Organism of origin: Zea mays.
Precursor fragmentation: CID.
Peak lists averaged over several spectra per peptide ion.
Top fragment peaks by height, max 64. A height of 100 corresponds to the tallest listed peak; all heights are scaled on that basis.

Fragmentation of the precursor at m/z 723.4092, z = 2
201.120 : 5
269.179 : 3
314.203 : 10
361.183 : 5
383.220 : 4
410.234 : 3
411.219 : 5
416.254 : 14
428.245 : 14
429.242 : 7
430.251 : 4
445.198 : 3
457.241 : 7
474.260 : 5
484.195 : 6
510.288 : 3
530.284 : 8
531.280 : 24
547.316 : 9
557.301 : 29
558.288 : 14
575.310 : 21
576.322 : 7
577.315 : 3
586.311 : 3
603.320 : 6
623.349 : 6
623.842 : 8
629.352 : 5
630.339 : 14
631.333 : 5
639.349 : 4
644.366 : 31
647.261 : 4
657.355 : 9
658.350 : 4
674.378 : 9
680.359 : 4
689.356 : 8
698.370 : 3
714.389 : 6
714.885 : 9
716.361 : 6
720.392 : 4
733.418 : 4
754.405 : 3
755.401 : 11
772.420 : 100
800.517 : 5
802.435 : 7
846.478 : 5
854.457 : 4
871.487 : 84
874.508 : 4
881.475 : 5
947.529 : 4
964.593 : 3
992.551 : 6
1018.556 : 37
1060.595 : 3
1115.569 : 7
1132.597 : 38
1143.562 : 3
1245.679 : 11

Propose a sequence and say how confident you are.
SLLNFVQIDQLR
Estimated confidence: confident

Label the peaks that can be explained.
201.120: b2, 314.203: b3, 361.183: internal NFV, 410.234: b4-H2O, 411.219: b4-NH3, 416.254: y3, 428.245: b4, 429.242: b4+i, 430.251: b4+2i, 474.260: internal LNFV, 531.280: y4, 547.316: a5, 557.301: b5-H2O, 558.288: b5-NH3, 575.310: b5, 576.322: b5+i, 577.315: b5+2i, 623.349: y10²⁺, 623.842: y10²⁺+i, 644.366: y5, 657.355: b6-NH3, 658.350: b6-NH3+i, 674.378: b6, 714.389: parent-H2O²⁺, 714.885: parent-NH3²⁺, 754.405: y6-H2O, 755.401: y6-NH3, 772.420: y6, 802.435: b7, 854.457: y7-NH3, 871.487: y7, 1018.556: y8, 1115.569: y9-NH3, 1132.597: y9, 1245.679: y10

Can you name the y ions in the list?
y3, y4, y5, y6, y7, y8, y9 and y10.

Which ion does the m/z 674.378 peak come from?
The ion b6 gives the peak at m/z 674.378; it corresponds to the first 6 residues (SLLNFV), charge 1+.